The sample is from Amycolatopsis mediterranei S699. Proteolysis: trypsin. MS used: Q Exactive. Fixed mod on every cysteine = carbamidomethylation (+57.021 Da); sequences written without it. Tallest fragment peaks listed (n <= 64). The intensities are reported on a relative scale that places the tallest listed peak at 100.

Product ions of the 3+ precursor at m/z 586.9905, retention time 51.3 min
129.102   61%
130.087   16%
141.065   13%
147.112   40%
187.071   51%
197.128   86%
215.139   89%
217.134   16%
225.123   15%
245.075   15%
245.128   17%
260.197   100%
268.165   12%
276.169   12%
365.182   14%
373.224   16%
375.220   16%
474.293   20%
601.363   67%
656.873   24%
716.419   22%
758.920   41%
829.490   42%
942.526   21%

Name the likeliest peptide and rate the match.
ELADEPFKLELVDLK
Assignment confidence: almost certain, 99%

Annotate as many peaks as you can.
  147.11 y1+
  260.20 y2+
  375.22 y3+
  474.29 y4+
  716.42 y6+
  829.49 y7+
  601.36 y10++
  758.92 y13++
  129.10 y1-H2O+
  130.09 y1-NH3+
  656.87 y11-H2O++
  225.12 b2-H2O+
  215.14 a2+
  187.07 internal AD
  217.13 internal PF-CO
  245.08 internal DE
  245.13 internal PF
  276.17 internal FK
  373.22 internal PFK

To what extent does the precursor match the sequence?
theoretical_mz=586.9890; error=+2.6 ppm.

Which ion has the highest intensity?
The peak at m/z 260.197 is the ion y2+, which here means the last 2 residues (LK), charge 1+.

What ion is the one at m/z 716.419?
The identity of the m/z 716.419 peak is y6+: the last 6 residues (ELVDLK), charge 1+.

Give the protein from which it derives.
Threonine--tRNA ligase (thrS, A0A9R0UAJ9), residues 140 to 154.